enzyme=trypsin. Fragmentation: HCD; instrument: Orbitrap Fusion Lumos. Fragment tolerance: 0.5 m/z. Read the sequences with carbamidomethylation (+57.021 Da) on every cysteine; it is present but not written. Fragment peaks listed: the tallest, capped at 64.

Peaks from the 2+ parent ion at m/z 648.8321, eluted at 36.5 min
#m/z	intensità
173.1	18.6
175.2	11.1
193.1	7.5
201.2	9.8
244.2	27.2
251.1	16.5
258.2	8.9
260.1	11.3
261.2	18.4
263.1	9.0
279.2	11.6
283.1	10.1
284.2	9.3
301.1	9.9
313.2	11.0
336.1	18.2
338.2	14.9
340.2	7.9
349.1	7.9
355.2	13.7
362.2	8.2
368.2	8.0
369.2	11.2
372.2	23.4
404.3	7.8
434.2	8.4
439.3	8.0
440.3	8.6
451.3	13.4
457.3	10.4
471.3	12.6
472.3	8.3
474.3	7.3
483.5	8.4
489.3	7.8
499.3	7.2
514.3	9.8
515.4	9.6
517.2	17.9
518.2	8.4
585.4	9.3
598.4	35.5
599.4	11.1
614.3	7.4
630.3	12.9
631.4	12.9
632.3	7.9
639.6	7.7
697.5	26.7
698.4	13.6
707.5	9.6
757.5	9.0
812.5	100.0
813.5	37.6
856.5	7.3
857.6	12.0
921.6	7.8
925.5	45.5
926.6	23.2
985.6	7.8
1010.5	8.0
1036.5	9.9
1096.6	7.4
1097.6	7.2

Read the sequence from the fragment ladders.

Precursor m/z = 648.8321, charge = 2+, neutral mass = 1295.650 Da.

For the y series, read from the C-terminus and start from water plus a proton (19.018):
y1 175.2: +156.2 = R
y2 338.2: +163.0 = Y
y3 451.3: +113.1 = L/I
y4 598.4: +147.1 = F
y5 697.5: +99.1 = V
y6 812.5: +115.0 = D
y7 925.5: +113.0 = L/I
Subtract the last y ion from the whole peptide (MH+): 371.2 = an unassigned stretch

The b series is read from the N-terminus and starts from a proton (1.007):
b? 244.2: +243.2 = possibly D + K/Q, or E + N, or G + W, or R + S
b? 372.2: +128.0 = K/Q

That gives <gap 243.2>(K/Q)LDVFLYR; these steps do not settle the rest. L stands for leucine or isoleucine, which have the same mass.

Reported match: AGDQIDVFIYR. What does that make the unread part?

AGD accounts for the 243.2 gap (calc. 243.086).
Total: 1295.651 Da calculated, 1295.650 Da from the precursor.

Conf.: 99%
Fragment assignments: 175.2 [y1], 338.2 [y2], 451.3 [y3], 598.4 [y4], 697.5 [y5], 812.5 [y6], 925.5 [y7], 244.2 [b3], 372.2 [b4], 434.2 [y3-NH3], 1036.5 [y8-NH3], 355.2 [b4-NH3], 457.3 [a5], 599.4 [y4 13C], 698.4 [y5 13C], 813.5 [y6 13C], 926.6 [y7 13C]